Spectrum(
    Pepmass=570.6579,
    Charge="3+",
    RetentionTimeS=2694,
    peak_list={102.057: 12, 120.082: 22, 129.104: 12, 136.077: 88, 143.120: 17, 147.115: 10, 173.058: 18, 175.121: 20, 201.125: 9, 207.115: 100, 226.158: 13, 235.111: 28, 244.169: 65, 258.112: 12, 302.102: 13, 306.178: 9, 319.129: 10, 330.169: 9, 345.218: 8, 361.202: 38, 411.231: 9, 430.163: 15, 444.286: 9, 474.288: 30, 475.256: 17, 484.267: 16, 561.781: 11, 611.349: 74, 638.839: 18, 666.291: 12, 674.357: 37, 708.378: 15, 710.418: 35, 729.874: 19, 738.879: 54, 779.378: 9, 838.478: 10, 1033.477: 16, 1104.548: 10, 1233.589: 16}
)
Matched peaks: 143.120 a2, 175.121 y1, 244.169 a3
Candidate: AVTLGNHVIM[+15.9949]APTTLR
Confidence in the match: 60%
Precursor neutral mass: 1708.952 Da

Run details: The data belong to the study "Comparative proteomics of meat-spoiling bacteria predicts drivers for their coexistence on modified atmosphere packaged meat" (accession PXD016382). Sample details: material: bacterial cells; medium: meat simulation medium; time: exponential growth phase. Digestion of the proteins employed trypsin. MS2 spectra: HCD, acquired on Q Exactive HF-X.